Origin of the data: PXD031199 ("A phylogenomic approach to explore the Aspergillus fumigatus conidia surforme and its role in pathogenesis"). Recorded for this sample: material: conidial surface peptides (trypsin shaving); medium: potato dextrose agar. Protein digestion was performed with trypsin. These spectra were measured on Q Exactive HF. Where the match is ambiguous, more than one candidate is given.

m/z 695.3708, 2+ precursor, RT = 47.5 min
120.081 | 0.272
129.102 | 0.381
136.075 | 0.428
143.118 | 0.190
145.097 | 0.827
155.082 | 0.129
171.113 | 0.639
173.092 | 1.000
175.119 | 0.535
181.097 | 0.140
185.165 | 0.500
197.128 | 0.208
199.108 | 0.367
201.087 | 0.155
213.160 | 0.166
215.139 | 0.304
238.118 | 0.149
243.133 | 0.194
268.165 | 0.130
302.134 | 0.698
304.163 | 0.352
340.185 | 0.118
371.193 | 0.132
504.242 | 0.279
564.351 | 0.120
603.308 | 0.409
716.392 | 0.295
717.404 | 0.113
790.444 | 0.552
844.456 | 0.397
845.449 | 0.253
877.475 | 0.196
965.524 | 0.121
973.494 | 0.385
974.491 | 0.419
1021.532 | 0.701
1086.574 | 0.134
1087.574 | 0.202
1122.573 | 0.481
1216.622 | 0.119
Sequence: GLPTGSSPEIIYR (prob. 99%)
Modifications: none; Chemical formula: C62H100N16O20; Monoisotopic mass: 1388.7300 Da; Mass error: -2.1 ppm; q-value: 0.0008; Measured neutral mass: 1388.727 Da; Cleavage: one end was not made by the enzyme
Identified fragments: [(1021.53, "y9"), (171.11, "b2"), (790.44, "y6"), (175.12, "y1"), (1122.57, "y10"), (136.08, "imm. Y"), (877.48, "y7"), (143.12, "a2"), (268.17, "b3"), (564.35, "y4"), (340.19, "internal PEI")]